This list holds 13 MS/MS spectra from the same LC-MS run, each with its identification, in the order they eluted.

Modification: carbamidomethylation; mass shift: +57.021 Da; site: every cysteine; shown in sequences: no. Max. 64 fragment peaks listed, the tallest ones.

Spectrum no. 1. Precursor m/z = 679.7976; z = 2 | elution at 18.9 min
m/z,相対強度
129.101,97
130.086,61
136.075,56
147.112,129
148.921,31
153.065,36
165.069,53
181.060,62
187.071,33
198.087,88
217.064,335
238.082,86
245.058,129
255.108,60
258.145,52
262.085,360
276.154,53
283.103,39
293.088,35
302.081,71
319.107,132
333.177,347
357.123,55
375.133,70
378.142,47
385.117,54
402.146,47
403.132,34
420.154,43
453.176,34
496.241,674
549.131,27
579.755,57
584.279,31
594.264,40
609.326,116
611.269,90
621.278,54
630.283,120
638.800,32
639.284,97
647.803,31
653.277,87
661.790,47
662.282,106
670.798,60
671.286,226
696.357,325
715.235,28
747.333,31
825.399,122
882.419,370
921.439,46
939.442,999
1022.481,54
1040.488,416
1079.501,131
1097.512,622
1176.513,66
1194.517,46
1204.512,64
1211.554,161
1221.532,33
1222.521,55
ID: M[Oxidation]NGTGGESIYGEK (confidence 99%)
Intensity explained: 76%
Precursor neutral mass: 1357.581 Da
Order not fixed by the main ion series: none
Identified fragments: 129.101: y1-H2O | 130.086: y1-NH3 | 136.075: Y immonium | 147.112: y1 | 187.071: int(GE) | 198.087: b2-CH4SO | 245.058: b2-NH3 | 255.108: b3-CH4SO | 258.145: y2-H2O | 262.085: b2 | 276.154: y2 | 302.081: b3-NH3 | 319.107: b3 | 333.177: y3 | 402.146: b4-H2O | 403.132: b4-NH3 | 420.154: b4 | 496.241: y4 | 609.326: y5 | 647.803: prec-CH4SO++ | 670.798: prec-H2O++ | 671.286: prec-NH3++ | 696.357: y6 | 825.399: y7 | 882.419: y8 | 921.439: y9-H2O | 939.442: y9 | 1022.481: y10-H2O | 1040.488: y10 | 1079.501: y11-H2O | 1097.512: y11 | 1194.517: y12-NH3 | 1211.554: y12

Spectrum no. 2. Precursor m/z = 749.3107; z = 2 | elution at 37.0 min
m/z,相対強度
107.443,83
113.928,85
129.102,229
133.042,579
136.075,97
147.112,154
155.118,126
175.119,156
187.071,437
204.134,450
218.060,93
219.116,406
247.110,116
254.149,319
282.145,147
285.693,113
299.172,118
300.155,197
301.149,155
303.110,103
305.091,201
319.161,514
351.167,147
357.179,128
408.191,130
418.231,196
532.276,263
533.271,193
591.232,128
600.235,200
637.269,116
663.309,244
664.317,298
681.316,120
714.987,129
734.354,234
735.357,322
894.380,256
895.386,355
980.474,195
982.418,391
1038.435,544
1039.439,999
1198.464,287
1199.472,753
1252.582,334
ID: EGICGSCAMNVDGK (confidence 99%)
Intensity explained: 43%
Precursor neutral mass: 1496.607 Da
Order not fixed by the main ion series: E1-G2, G5-S6
Identified fragments: 129.102: y1-H2O | 133.042: C(cam) immonium | 147.112: y1 | 187.071: b2 | 204.134: y2 | 282.145: b3-H2O | 300.155: b3 | 301.149: y3-H2O | 305.091: int(CGS) | 319.161: y3 | 418.231: y4 | 532.276: y5 | 663.309: y6 | 734.354: y7 | 894.380: y8 | 1038.435: y10 | 1198.464: y11

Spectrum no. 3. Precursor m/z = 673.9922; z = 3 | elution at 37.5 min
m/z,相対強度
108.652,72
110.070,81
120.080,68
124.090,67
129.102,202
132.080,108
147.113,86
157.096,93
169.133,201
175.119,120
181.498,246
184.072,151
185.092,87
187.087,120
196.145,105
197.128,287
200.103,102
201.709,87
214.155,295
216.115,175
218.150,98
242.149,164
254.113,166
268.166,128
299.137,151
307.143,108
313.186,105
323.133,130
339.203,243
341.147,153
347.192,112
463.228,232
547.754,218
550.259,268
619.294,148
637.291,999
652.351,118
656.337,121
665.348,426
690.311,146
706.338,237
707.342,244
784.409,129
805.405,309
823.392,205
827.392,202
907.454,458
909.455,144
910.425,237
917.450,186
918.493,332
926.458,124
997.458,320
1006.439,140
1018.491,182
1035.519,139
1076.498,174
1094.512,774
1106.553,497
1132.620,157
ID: GGSASEPVAAVPSSSVSSGGSSR (confidence 90%)
Intensity explained: 37%
Precursor neutral mass: 2018.955 Da
Order not fixed by the main ion series: G1-A10, S15-V16, G19-S22
Identified fragments: 175.119: y1 | 184.072: b3-H2O | 242.149: int(VAA) | 268.166: int(PVA) | 339.203: int(PVAA) | 463.228: y5 | 547.754: y12++ | 550.259: y6 | 637.291: y7 | 823.392: y9 | 827.392: b10 | 910.425: y10 | 926.458: b11 | 997.458: y11 | 1076.498: y12-H2O | 1094.512: y12

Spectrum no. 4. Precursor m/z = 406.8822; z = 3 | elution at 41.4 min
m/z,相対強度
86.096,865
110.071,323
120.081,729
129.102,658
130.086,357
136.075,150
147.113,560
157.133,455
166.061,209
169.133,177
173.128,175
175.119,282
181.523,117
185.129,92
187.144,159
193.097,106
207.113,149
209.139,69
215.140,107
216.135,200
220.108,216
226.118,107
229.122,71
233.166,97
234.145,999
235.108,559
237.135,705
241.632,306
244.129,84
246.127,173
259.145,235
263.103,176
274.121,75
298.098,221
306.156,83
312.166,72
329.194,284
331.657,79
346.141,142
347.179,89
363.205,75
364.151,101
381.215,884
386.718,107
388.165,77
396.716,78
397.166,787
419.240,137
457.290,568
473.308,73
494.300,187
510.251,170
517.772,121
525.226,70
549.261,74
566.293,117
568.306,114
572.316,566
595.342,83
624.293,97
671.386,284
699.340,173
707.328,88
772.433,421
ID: VHCLNTLFSK (confidence 99%)
Intensity explained: 58%
Precursor neutral mass: 1217.625 Da
Order not fixed by the main ion series: V1-H2
Identified fragments: 86.096: L/I immonium | 110.071: H immonium | 120.081: F immonium | 129.102: y1-H2O | 130.086: y1-NH3 | 147.113: y1 | 187.144: int(TL-CO) | 207.113: int(FS-CO) | 209.139: a2 | 215.140: int(TL) | 216.135: y2-H2O | 234.145: y2 | 235.108: int(FS) | 237.135: b2 | 246.127: int(CL-CO) | 274.121: int(CL) | 298.098: int(HC) | 363.205: y3-H2O | 381.215: y3 | 388.165: int(CLN) | 397.166: b3 | 494.300: y4 | 510.251: b4 | 525.226: int(HCLN) | 595.342: y5 | 624.293: b5 | 707.328: b6-H2O
Looks chimeric with: ALDFTVDKPGR [z=3] - 175.119: y1 | 185.129: b2 | 329.194: y3 | 457.290: y4 | 572.316: y5 | 671.386: y6 | 772.433: y7

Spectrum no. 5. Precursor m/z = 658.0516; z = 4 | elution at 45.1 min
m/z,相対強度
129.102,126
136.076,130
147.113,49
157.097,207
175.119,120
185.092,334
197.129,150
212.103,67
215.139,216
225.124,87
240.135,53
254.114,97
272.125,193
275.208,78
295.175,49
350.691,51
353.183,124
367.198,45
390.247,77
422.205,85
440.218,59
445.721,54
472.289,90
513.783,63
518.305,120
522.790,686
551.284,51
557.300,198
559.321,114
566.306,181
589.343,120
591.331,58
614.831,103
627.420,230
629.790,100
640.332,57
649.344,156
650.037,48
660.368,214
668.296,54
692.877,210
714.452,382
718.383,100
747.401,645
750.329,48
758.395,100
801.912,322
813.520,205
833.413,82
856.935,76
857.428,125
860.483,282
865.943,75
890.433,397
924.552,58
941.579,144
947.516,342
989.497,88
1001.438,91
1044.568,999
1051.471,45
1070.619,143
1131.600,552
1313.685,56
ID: NPGIM[Oxidation]VGMEEKDCYVGDEAQSKR (confidence 85%); NPGIMVGM[Oxidation]EEKDCYVGDEAQSKR (confidence 5%)
These differ only in where the modification sits.
Intensity explained: 15%
Precursor neutral mass: 2628.177 Da
Order not fixed by the main ion series: N1-P2, G3-V6, G7-Y14, S21-K22
Identified fragments (best match): 136.076: Y immonium | 175.119: y1 | 212.103: b2 | 240.135: y6+++ | 295.175: y5++ | 350.691: y6-H2O++ | 390.247: y3 | 445.721: y8++ | 518.305: y4 | 589.343: y5 | 718.383: y6 | 833.413: y7 | 890.433: y8 | 989.497: y9 | 1001.438: y17++
Looks chimeric with: SPSPSLSTSPLSR [z=2] - 185.092: b2 | 272.125: b3 | 472.289: y4 | 559.321: y5 | 660.368: y6 | 747.401: y7 | 860.483: y8 | 947.516: y9 | 1044.568: y10 | 1131.600: y11

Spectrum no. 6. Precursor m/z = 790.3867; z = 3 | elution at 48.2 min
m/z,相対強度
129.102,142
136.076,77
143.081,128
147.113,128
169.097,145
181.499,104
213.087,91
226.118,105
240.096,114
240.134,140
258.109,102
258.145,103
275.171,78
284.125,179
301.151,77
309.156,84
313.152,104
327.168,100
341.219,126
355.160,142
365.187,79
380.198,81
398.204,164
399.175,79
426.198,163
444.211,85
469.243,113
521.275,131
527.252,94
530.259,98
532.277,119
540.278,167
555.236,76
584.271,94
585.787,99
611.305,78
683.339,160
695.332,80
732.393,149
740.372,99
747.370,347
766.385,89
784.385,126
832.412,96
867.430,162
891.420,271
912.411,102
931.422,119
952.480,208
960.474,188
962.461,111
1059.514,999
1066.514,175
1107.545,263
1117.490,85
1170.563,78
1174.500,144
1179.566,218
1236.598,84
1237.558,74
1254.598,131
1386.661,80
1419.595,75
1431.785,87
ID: AAETAPAASAAAAQQPAGSPEGVMSK (confidence 90%)
Intensity explained: 46%
Precursor neutral mass: 2368.138 Da
Order not fixed by the main ion series: E3-A5, P6-A8, S9-A12, A13-Q15, G18-S19, P20-E21, G22-V23, M24-S25
Identified fragments: 129.102: y1-H2O | 143.081: b2 | 147.113: y1 | 226.118: int(PAG) | 240.134: int(APA) | 284.125: int(PEG) | 301.151: int(AASA) | 313.152: int(PAGS) | 327.168: int(PAAS) | 355.160: b4-H2O | 365.187: y3 | 426.198: b5-H2O | 444.211: b5 | 469.243: int(PAASAA) | 521.275: y5 | 530.259: y11++ | 683.339: b8 | 747.370: y7 | 784.385: prec-H2O+++ | 891.420: y9 | 962.461: y10 | 1059.514: y11 | 1386.661: y14
Looks chimeric with: KPGDDAVTM[Oxidation]GEGMNYGSLEQQK [z=3] - 275.171: y2 | 398.204: b4 | 584.271: b6 | 732.393: y6 | 931.422: b9 | 1066.514: y9 | 1117.490: b11 | 1174.500: b12 | 1419.595: b14

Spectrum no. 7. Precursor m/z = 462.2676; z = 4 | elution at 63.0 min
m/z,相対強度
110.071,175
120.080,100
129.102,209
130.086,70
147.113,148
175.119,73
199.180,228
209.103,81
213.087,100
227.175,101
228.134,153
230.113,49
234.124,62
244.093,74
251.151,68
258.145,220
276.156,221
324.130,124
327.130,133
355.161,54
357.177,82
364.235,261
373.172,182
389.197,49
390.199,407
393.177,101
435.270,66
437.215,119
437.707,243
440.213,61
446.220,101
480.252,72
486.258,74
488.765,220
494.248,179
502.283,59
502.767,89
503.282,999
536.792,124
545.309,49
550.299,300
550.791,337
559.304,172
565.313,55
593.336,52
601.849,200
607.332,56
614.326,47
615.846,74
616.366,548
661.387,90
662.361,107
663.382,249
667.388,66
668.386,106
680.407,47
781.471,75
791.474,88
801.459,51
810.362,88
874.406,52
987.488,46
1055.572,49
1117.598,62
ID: IIHADLKPDNILLNEK (confidence 99%)
Intensity explained: 71%
Precursor neutral mass: 1845.041 Da
Order not fixed by the main ion series: P8-D9
Identified fragments: 110.071: H immonium | 129.102: y1-H2O | 130.086: y1-NH3 | 147.113: y1 | 199.180: a2 | 209.103: int(HA) | 213.087: int(PD) | 227.175: b2 | 228.134: int(NI) | 244.093: int(NE) | 251.151: int(IH) | 258.145: y2-H2O | 276.156: y2 | 324.130: int(HAD) | 327.130: int(PDN) | 357.177: int(LNE) | 364.235: b3 | 373.172: y3-NH3 | 390.199: y3 | 435.270: b4 | 437.215: int(IHAD) | 440.213: int(PDNI) | 486.258: y4-NH3 | 502.283: b9++ | 503.282: y4 | 550.299: b5 | 550.791: b10-NH3++ | 559.304: b10++ | 607.332: b11-NH3++ | 615.846: b11++ | 616.366: y5 | 663.382: b6 | 791.474: b7 | 1055.572: y9 | 1117.598: b10

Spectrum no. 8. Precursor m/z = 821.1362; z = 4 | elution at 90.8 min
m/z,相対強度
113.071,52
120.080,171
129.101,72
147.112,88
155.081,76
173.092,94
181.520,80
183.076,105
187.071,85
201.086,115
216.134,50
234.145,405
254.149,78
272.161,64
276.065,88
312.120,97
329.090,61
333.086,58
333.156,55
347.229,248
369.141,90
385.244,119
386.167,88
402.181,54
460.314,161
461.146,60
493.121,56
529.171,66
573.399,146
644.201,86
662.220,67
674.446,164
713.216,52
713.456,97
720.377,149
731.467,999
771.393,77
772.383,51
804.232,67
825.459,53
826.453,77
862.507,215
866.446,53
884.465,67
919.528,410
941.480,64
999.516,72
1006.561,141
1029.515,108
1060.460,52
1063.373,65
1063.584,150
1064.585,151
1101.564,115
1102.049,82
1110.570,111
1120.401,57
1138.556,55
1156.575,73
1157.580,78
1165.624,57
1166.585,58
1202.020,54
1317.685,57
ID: EAEGCDCLQGFQITHSLGGGTGSGMGTLLISK (confidence 90%)
Intensity explained: 74%
Precursor neutral mass: 3280.516 Da
Order not fixed by the main ion series: E1-A2, E3-Q9, F11-T21
Identified fragments: 120.080: F immonium | 129.101: y1-H2O | 147.112: y1 | 173.092: a2 | 183.076: b2-H2O | 187.071: int(EG) | 201.086: b2 | 216.134: y2-H2O | 234.145: y2 | 254.149: int(GTL-H2O) | 272.161: int(GTL) | 276.065: int(CD) | 312.120: b3-H2O | 333.086: int(GCD) | 333.156: int(QGF) | 347.229: y3 | 369.141: b4-H2O | 385.244: int(GTLL) | 402.181: int(CLQ) | 460.314: y4 | 493.121: int(GCDC) | 529.171: b5-H2O | 573.399: y5 | 644.201: b6-H2O | 674.446: y6 | 713.456: y7-H2O | 731.467: y7 | 804.232: b7-H2O | 862.507: y8 | 919.528: y9 | 999.516: y21-NH3++ | 1006.561: y10 | 1063.373: b9 | 1063.584: y11 | 1064.585: y11 13C | 1101.564: y23-NH3++ | 1120.401: b10 | 1317.685: y15-H2O

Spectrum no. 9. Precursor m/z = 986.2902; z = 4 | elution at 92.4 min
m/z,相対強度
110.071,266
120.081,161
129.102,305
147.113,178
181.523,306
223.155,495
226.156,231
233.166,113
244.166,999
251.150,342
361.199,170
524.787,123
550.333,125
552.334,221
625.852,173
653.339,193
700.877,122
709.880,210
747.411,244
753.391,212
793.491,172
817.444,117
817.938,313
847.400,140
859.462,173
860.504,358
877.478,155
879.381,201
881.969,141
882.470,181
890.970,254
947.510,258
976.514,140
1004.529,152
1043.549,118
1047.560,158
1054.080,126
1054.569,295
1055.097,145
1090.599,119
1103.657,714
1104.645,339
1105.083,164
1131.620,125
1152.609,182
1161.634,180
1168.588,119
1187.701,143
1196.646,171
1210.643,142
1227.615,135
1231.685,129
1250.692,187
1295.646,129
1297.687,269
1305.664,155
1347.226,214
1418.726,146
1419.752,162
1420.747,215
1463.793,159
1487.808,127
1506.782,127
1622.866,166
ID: HIQLAVRNDEELSKFLGGVTIASGGVM[Oxidation]PNVHSVLLPK (confidence 90%)
Intensity explained: 57%
Precursor neutral mass: 3941.132 Da
Order not fixed by the main ion series: H1-I2, Q3-D9, T20-A22, G24-V26, P28-V30, H31-L35
Identified fragments: 110.071: H immonium | 120.081: F immonium | 129.102: y1-H2O | 147.113: y1 | 223.155: a2 | 226.156: y2-H2O | 244.166: y2 | 251.150: b2 | 361.199: b3-H2O | 552.334: y10++ | 625.852: y11++ | 653.339: b11++ | 700.877: b12-H2O++ | 709.880: b12++ | 753.391: b13++ | 793.491: y7 | 817.444: b14++ | 859.462: y17-NH3++ | 881.969: b15-H2O++ | 882.470: b15-NH3++ | 890.970: b15++ | 947.510: b16++ | 1004.529: b18++ | 1047.560: b9 | 1054.080: b19++ | 1103.657: y10 | 1152.609: b21-NH3++ | 1196.646: b22++ | 1250.692: y11 | 1305.664: b11 | 1418.726: b12 | 1463.793: y14

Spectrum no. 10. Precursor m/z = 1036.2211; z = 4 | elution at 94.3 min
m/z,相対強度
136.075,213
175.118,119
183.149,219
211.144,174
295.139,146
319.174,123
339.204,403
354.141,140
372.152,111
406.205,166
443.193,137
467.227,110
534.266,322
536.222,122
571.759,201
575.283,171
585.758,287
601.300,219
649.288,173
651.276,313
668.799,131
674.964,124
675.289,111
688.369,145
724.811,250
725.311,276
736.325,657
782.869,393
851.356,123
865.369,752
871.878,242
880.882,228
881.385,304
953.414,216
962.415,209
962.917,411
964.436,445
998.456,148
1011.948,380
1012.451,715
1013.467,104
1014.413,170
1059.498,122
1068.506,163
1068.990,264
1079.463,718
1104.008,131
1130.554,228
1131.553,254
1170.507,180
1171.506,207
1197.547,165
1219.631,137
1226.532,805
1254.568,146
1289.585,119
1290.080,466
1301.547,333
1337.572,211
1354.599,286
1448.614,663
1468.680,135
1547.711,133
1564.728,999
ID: SEHLCSHYGVMFPGGTYVLAADNAPLQFDVESDQSGSR (confidence 99%)
Intensity explained: 82%
Precursor neutral mass: 4140.855 Da
Order not fixed by the main ion series: S1-H3, C5-H7, P13-T16, L19-A20, A21-A24, P25-L26, G36-S37
Identified fragments: 136.075: Y immonium | 175.118: y1 | 183.149: int(PL-CO) | 211.144: int(PL) | 319.174: y3 | 339.204: int(PLQ) | 354.141: b3 | 372.152: int(AADN) | 406.205: y4 | 467.227: b4 | 534.266: y5 | 536.222: b9++ | 575.283: int(PGGTYV) | 585.758: b10++ | 601.300: int(PLQFD) | 649.288: y6 | 651.276: b11++ | 668.799: y12-H2O++ | 674.964: b18+++ | 724.811: b12++ | 725.311: b12++ 13C | 736.325: y7 | 782.869: y14++ | 851.356: b7 | 865.369: y8 | 871.878: b16-H2O++ | 880.882: b16++ | 881.385: b16++ 13C | 953.414: b17-H2O++ | 962.415: b17++ | 962.917: b17++ 13C | 964.436: y9 | 1011.948: b18++ | 1012.451: b18++ 13C | 1014.413: b8 | 1079.463: y10 | 1104.008: b20++ | 1170.507: b10 | 1171.506: b10 13C | 1226.532: y11 | 1289.585: b24++ | 1301.547: b11 | 1337.572: y12-NH3 | 1354.599: y12 | 1448.614: b12 | 1547.711: y14-NH3 | 1564.728: y14

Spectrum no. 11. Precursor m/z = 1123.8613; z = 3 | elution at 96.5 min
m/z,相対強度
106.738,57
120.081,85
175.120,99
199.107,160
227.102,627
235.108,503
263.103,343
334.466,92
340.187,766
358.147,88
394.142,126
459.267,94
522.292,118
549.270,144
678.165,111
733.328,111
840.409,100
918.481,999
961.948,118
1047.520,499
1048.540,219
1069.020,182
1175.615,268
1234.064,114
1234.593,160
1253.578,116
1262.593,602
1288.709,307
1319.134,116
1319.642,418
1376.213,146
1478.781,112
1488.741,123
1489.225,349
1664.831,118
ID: DFMPELIGGSADLTGSNCTDLKEPSFQVANR (confidence 90%)
Intensity explained: 75%
Precursor neutral mass: 3368.562 Da
Order not fixed by the main ion series: D1-F2, P4-L6, G9-D12, L13-T14, G15-N17, C18-D20, P24-Q27, V28-N30
Identified fragments: 120.081: F immonium | 175.120: y1 | 199.107: int(PE-CO) | 227.102: int(PE) | 235.108: a2 | 263.103: b2 | 340.187: int(PEL) | 394.142: b3 | 459.267: y4 | 733.328: b6 | 918.481: y8 | 961.948: y17++ | 1047.520: y9 | 1069.020: y19++ | 1175.615: y10 | 1234.064: y23++ | 1253.578: y24-H2O++ | 1262.593: y24++ | 1288.709: y11 | 1319.134: y25++ | 1488.741: y28++ | 1664.831: y14

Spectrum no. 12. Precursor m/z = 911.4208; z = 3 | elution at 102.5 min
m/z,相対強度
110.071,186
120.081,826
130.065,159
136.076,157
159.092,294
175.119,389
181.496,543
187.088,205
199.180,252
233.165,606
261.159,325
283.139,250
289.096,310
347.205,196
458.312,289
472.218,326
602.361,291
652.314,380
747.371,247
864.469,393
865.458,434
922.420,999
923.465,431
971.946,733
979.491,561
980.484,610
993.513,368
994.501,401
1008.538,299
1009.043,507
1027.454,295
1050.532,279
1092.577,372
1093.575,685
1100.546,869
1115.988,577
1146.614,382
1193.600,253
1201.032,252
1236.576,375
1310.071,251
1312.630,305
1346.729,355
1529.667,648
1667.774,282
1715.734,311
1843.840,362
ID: LFAGLCQVGAWGCFDEFNRLDEK (confidence 90%)
Intensity explained: 42%
Precursor neutral mass: 2731.241 Da
Order not fixed by the main ion series: G4-L5, C6-Q7, G9-A10, G12-C13, F14-D15, E16-K23
Identified fragments: 120.081: F immonium | 159.092: W immonium | 187.088: y3-H2O++ | 233.165: a2 | 261.159: b2 | 289.096: int(CQ) | 922.420: y15++ | 971.946: y16++ | 1027.454: y17-NH3++ | 1050.532: y8 | 1115.988: y18++ | 1201.032: y20++ | 1236.576: y21++ | 1310.071: y22++ | 1312.630: y10 | 1529.667: y12 | 1715.734: y13 | 1843.840: y15

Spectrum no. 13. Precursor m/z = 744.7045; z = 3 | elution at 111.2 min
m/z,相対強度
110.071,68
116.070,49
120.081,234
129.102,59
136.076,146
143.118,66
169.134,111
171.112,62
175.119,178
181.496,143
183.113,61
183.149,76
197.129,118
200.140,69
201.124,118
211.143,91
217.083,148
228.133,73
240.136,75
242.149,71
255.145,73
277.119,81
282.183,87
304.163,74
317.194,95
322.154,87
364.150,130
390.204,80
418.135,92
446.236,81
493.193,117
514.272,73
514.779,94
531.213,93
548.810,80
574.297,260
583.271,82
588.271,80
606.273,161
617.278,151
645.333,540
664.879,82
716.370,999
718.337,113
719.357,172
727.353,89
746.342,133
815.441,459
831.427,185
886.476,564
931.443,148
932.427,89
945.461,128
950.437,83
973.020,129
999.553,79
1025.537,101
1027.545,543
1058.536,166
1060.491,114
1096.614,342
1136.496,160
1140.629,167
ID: SEFELLCAADPLAVAAQEAAR (confidence 99%)
Intensity explained: 59%
Precursor neutral mass: 2231.092 Da
Order not fixed by the main ion series: S1-E2, C7-A8, A9-D10
Identified fragments: 120.081: F immonium | 143.118: int(AV-CO) | 171.112: int(AV) | 175.119: y1 | 183.149: int(PL-CO) | 211.143: int(PL) | 217.083: b2 | 242.149: int(AVA) | 277.119: int(EF) | 282.183: int(PLA) | 317.194: y3 | 364.150: b3 | 390.204: int(FEL) | 446.236: y4 | 493.193: b4 | 548.810: y11++ | 574.297: y5 | 588.271: b5-H2O | 606.273: b5 | 645.333: y6 | 716.370: y7 | 719.357: b6 | 815.441: y8 | 886.476: y9 | 932.427: b8-H2O | 950.437: b8 | 999.553: y10 | 1096.614: y11 | 1136.496: b10

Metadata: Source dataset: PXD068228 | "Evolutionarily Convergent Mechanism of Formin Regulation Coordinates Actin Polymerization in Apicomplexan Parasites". Sample organism: Toxoplasma gondii ME49. The sample: strain: ME49; extract: in-gel tryptic digest. Enzyme: trypsin. Source instrument: Orbitrap Eclipse.